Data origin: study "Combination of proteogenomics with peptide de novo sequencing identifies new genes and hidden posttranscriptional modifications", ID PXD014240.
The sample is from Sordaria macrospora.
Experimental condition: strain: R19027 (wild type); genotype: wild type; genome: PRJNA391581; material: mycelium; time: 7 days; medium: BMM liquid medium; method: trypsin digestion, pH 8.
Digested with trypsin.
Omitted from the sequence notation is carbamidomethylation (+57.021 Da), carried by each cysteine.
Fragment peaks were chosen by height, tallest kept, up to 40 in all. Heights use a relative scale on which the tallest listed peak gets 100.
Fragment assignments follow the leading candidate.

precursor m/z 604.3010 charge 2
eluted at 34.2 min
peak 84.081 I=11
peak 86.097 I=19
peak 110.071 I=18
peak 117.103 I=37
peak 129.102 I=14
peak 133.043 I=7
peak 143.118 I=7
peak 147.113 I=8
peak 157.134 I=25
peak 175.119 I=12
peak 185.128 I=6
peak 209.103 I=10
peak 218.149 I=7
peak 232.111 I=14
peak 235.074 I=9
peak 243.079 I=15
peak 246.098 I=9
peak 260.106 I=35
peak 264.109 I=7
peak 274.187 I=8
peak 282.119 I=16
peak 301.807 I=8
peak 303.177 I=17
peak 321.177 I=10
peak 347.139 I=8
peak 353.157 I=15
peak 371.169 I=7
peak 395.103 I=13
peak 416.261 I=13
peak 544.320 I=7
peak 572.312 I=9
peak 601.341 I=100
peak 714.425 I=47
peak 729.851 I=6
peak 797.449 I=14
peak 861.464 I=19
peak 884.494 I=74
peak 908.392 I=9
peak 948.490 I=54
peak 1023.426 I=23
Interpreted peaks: y1+ +R at 175.119, y3+ +GA at 303.177, y4+ +L at 416.261, y5+ +Q at 544.320, y6+ +G at 601.341, y7+ +I at 714.425, y8+ +M(ox) at 861.464, y9+ +S at 948.490, b2+ +VC at 260.106, b3+ +S at 347.139, y9-CH4SO+ at 884.494, a2+ at 232.111, int(SM(ox)) at 235.074, int(CSM(ox)) at 395.103, L/I immonium at 86.097, C(cam) immonium at 133.043
Likeliest peptide: VCSM(ox)IGQLGAR (prob. 0.99)
Molecular formula: C48H86N16O16S2
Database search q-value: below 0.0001
Protein match: tripeptidyl-peptidase II (SMACR_08129, A0A8S8ZGP7)
Position in protein: 360-370